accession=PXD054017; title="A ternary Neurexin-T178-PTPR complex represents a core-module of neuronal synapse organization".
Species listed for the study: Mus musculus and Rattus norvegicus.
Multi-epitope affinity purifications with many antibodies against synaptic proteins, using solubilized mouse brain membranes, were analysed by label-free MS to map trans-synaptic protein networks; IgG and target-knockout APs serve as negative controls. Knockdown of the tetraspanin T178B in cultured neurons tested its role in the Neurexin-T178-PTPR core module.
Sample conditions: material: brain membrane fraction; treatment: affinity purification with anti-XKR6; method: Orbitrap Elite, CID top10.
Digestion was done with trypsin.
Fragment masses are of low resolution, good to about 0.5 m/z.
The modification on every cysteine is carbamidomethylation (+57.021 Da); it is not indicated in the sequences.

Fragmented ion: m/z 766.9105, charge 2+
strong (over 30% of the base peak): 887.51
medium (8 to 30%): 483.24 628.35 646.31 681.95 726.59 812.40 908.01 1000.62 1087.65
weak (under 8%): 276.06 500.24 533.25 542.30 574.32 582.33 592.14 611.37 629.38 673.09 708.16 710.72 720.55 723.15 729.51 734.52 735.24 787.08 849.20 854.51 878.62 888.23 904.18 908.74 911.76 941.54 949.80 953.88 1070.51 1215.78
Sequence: GLM[+15.9949]QSLPTFIQGPK [0.90]
PTMs: oxidation on M3; Calculated monoisotopic mass: 1531.8069 Da; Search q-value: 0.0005; Residues whose order the peaks leave open: G1-L2, P7-F9, I10-K14
Fragment matches: y8 887.51 | y9 1000.62 | b6 646.31 | y10 1087.65 | b6-H2O 628.35 | y12++ 681.95 | y11 1215.78 | y10-NH3 1070.51 | y5 542.30 | b5 533.25